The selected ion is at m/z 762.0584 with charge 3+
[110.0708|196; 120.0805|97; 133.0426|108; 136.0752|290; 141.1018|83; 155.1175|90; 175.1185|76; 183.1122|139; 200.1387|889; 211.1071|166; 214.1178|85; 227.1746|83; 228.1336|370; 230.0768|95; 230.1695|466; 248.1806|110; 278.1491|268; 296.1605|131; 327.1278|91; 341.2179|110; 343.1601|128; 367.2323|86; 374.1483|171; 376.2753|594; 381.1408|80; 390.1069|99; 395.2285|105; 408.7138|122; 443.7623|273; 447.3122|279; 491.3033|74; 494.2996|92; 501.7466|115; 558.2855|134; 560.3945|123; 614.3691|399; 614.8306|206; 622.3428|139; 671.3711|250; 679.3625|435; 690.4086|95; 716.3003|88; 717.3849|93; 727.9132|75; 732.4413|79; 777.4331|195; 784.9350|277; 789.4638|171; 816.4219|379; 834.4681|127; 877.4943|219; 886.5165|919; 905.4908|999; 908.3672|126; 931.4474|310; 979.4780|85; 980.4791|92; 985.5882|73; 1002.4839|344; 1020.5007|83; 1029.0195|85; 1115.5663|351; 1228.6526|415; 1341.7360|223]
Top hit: NLDNC(+57.02)VNIILLADHGMDK(+229.16) [secure]
Mods: carbamidomethylation on C5 and a TMT 6/10/11-plex tag on K18 | Elemental formula: C94[13C]4H163N26[15N]O31S2 | Precursor mass error: -0.9 ppm | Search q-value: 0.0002 | Source protein: Ectonucleotide pyrophosphatase/phosphodiesterase family member 3 (ENPP3, A0ABI7XG65) | Position in protein: 360-377 | Taxon: Felis catus | Observed mass: 2283.153 Da | Order taken from the database: N1-L2, N4-C5
Peaks accounted for: y1 = 376.28, y2 = 491.30, y3 = 622.34, y4 = 679.36, y5 = 816.42, y5(2+) = 408.71, y6 = 931.45, y7 = 1002.48, y7(2+) = 501.75, y8 = 1115.57, y8(2+) = 558.29, y9 = 1228.65, y9(2+) = 614.83, y10 = 1341.74, y10(2+) = 671.37, y11(2+) = 727.91, y12(2+) = 784.94, y13(2+) = 834.47, y16(2+) = 1029.02, b2 = 228.13, b3 = 343.16, b6 = 716.30, y16-NH3(2+) = 1020.50, b2-NH3 = 211.11, a2 = 200.14, VN internal = 214.12, II internal = 227.17, DN internal = 230.08, NII internal = 341.22, NC(+57.02)V internal = 374.15, DNC(+57.02) internal = 390.11, Imm-H = 110.07, Imm-C(cam) = 133.04, tag ion = 230.17

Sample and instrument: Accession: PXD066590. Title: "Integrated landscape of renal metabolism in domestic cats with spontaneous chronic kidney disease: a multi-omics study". Sample origin: Felis catus. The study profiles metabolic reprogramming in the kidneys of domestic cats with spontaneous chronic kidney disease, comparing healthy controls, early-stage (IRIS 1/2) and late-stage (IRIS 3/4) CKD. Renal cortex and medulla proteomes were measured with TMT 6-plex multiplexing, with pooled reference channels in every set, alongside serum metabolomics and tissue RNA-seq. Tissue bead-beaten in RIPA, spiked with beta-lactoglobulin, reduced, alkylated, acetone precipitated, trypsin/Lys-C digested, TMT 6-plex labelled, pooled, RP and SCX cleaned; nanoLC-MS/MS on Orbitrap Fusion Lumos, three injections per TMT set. The protease here was trypsin. Acquired on Orbitrap Fusion Lumos.